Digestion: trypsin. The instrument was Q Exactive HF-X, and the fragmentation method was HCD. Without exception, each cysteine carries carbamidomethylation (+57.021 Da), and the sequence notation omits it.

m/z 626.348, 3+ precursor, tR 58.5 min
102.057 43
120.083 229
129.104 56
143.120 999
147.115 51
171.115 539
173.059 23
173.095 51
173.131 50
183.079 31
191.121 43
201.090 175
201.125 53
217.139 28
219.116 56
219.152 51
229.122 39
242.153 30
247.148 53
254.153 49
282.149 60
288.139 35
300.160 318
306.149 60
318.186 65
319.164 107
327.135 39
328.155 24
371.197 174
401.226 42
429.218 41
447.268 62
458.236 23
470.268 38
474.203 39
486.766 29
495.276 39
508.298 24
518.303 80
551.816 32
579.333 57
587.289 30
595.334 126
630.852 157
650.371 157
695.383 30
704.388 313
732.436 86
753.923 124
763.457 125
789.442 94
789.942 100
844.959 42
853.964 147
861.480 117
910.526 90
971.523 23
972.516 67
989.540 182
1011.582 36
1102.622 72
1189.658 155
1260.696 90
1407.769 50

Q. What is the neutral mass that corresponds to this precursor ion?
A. 1876.022 Da, where the mass equals 3 times (m/z − 1.00728).

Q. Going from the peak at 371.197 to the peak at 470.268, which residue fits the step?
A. A residue mass of 99.068, that of valine (V), matches the observed gap of 99.071.

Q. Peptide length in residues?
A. Residues: 18.

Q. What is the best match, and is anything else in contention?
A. AVEAVFASIQETLAKGDK
How sure: high
Could also be: none in contention

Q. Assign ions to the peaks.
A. immonium E (102.057); immonium F (120.083); y1-H2O (129.104); a2 (143.120); y1 (147.115); b2 (171.115); GD internal (173.059); EA-CO internal (173.095); SI-CO internal (173.131); EA-H2O internal (183.079); FA-CO internal (191.121); EA internal (201.090); SI internal (201.125); FA internal (219.116); VF-CO internal (219.152); VE internal (229.122); IQ internal (242.153); VF internal (247.148); b3-H2O (282.149); FAS-H2O internal (288.139); b3 (300.160); FAS internal (306.149); AVF internal (318.186); y3 (319.164); b4 (371.197); y4 (447.268); b5 (470.268); y9-NH3++ (486.766); y9++ (495.276); y5 (518.303); y10++ (551.816); y11++ (595.334); y12++ (630.852); y13-H2O++ (695.383); y13++ (704.388); y7 (732.436); y14++ (753.923); y15++ (789.442); y15++ isotope (789.942); y16-H2O++ (844.959); y16++ (853.964); y8 (861.480); y9-H2O (971.523); y9-NH3 (972.516); y9 (989.540); y10 (1102.622); y11 (1189.658); y12 (1260.696); y13 (1407.769)

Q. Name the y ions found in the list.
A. y1, y3, y4, y5, y7, y8, y9, y10, y11, y12, y13, y14, y15 and y16.

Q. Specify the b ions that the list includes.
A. b2, b3, b4 and b5.

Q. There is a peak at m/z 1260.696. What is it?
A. m/z 1260.696 represents y12, namely the last 12 residues (ASIQETLAKGDK), charge 1+.